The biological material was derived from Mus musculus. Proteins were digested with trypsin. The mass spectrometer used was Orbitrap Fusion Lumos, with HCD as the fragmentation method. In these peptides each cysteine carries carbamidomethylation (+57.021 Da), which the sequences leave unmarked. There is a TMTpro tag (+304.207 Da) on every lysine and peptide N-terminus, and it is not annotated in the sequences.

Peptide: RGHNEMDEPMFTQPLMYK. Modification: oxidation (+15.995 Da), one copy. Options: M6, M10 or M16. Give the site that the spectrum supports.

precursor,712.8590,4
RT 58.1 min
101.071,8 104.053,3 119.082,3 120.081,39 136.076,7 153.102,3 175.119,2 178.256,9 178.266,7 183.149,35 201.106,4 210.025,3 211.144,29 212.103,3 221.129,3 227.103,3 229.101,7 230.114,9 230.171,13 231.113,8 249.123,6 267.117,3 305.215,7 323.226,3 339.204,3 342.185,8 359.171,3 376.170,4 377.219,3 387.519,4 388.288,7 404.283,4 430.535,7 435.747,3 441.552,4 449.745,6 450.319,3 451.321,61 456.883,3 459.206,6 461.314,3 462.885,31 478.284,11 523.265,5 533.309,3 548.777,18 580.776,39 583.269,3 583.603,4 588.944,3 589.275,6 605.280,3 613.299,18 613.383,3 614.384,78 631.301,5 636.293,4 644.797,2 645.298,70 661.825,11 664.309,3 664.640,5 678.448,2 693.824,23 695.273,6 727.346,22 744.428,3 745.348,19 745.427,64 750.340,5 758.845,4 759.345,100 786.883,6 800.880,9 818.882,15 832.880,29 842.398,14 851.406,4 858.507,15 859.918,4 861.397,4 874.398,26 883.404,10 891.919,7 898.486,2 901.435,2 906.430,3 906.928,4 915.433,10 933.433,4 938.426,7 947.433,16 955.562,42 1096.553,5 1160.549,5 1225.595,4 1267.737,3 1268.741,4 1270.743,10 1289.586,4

Modified at M6: RGHNEM(+15.99)DEPMFTQPLMYK. M6 accounts for b9^3+ at 462.885, b7^2+ at 580.776 and b8^2+ at 645.298, which M10 cannot do. When tested against b8^2+ at 645.298, y3 at 745.427 and b10^2+ at 759.345, the placement at M6 holds and the placement at M16 does not.

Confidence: firm
Annotated peaks: 101.071 (immonium Q), 104.053 (immonium M), 120.081 (immonium F), 136.076 (immonium Y), 183.149 (int. PL-CO), 201.106 (int. PM-CO), 211.144 (int. PL), 212.103 (int. TQ-H2O), 221.129 (int. FT-CO), 227.103 (int. EP), 229.101 (int. PM), 230.114 (int. TQ), 231.113 (int. FT-H2O), 249.123 (int. FT), 305.215 (tag ion), 339.204 (int. QPL), 342.185 (int. PLM), 376.170 (int. PMF), 387.519 (b7^3+), 430.535 (b8^3+), 449.745 (b5^2+), 451.321 (y1), 461.314 (b1), 462.885 (b9^3+), 478.284 (y5^2+), 523.265 (b6^2+), 580.776 (b7^2+), 589.275 (b12^3+), 605.280 (int. PMFTQ), 614.384 (y2), 636.293 (b8-H2O^2+), 645.298 (b8^2+), 664.309 (b14^3+), 664.640 (b14^3+ isotope), 693.824 (b9^2+), 745.427 (y3), 750.340 (b10-H2O^2+), 759.345 (b10^2+), 832.880 (b11^2+), 858.507 (y4), 874.398 (b12-H2O^2+), 883.404 (b12^2+), 898.486 (b5), 938.426 (b13-H2O^2+), 947.433 (b13^2+), 955.562 (y5), 1096.553 (b7-CH4SO), 1160.549 (b7), 1225.595 (b8-CH4SO), 1289.586 (b8)